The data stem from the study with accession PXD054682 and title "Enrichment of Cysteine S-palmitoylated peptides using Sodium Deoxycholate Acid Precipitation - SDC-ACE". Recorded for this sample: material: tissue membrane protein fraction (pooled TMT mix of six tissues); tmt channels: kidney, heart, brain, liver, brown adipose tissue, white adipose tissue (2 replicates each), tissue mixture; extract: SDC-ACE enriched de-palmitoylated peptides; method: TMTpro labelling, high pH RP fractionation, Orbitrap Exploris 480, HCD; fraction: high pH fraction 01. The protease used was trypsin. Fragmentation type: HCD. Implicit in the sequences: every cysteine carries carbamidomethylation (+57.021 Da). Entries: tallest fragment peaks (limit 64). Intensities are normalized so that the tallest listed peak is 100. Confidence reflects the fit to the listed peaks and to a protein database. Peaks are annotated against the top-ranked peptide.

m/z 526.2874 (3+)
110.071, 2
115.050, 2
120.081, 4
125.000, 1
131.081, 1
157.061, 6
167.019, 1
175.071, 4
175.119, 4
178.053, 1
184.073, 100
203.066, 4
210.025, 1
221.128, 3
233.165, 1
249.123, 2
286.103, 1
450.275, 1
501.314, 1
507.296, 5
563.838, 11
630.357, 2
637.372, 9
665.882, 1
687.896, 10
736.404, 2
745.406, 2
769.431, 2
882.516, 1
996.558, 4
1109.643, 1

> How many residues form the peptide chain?
Residues: 13.

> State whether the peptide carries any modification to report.
No.

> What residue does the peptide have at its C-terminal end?
R, that is, arginine.

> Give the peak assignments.
- y1, 175.119
- y4, 501.314
- y5, 630.357
- y7^2, 450.275
- y8^2, 507.296
- y9^2, 563.838
- y10^2, 637.372
- y11^2, 687.896
- y12^2, 745.406
- b2, 203.066
- y6-NH3, 769.431
- y7-NH3, 882.516
- y8-NH3, 996.558
- y9-NH3, 1109.643
- y12-H2O^2, 736.404
- b3-H2O, 286.103
- a2, 175.071
- imm. F, 120.081

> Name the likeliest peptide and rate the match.
SDTFINLREVLNR (99%)

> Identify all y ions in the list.
y1, y4, y5, y7, y8, y9, y10, y11 and y12.